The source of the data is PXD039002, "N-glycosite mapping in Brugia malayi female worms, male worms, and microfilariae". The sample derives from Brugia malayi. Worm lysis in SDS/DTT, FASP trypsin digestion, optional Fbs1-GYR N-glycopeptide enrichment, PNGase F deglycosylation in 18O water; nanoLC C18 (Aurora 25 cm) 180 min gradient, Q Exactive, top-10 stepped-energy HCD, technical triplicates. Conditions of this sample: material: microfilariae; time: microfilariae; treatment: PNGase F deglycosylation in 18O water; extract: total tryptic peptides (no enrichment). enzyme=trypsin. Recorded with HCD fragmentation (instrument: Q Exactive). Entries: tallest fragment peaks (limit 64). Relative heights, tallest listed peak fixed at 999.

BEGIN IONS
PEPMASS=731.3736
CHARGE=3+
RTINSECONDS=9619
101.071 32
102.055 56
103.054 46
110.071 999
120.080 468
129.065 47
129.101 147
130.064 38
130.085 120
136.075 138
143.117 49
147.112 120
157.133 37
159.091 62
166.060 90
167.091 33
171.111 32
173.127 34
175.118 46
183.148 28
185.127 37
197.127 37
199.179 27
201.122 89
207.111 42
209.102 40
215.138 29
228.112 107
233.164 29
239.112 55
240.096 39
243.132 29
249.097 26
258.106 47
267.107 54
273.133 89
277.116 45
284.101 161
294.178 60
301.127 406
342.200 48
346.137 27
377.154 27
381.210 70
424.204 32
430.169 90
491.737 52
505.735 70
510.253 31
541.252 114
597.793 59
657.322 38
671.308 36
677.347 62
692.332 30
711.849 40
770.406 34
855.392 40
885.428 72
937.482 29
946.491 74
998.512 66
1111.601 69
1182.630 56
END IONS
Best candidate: YHEQLTTHALIDLFESFK
ID confidence: 99%
Modifications: none
Chemical formula: C102H150N24O30
Precursor error: +1.8 ppm
Taxon: Brugia malayi
Peak assignments:
- 147.112: y1
- 294.178: y2
- 381.210: y3
- 510.253: y4
- 657.322: y5
- 770.406: y6
- 885.428: y7
- 998.512: y8
- 1111.601: y9
- 1182.630: y10
- 946.491: y16 2+
- 301.127: b2
- 430.169: b3
- 671.308: b5
- 505.735: b8 2+
- 541.252: b9 2+
- 597.793: b10 2+
- 711.849: b12 2+
- 129.101: y1-H2O
- 130.085: y1-NH3
- 937.482: y16-H2O 2+
- 855.392: b7-H2O
- 273.133: a2
- 157.133: int AL-CO
- 185.127: int AL
- 197.127: int LT-H2O
- 209.102: int HA
- 215.138: int LT
- 239.112: int TH
- 240.096: int EQ-H2O
- 249.097: int HE-H2O
- 258.106: int EQ
- 267.107: int HE
- 277.116: int FE
- 342.200: int LID
- 101.071: imm(Q)
- 102.055: imm(E)
- 110.071: imm(H)
- 120.080: imm(F)
- 136.075: imm(Y)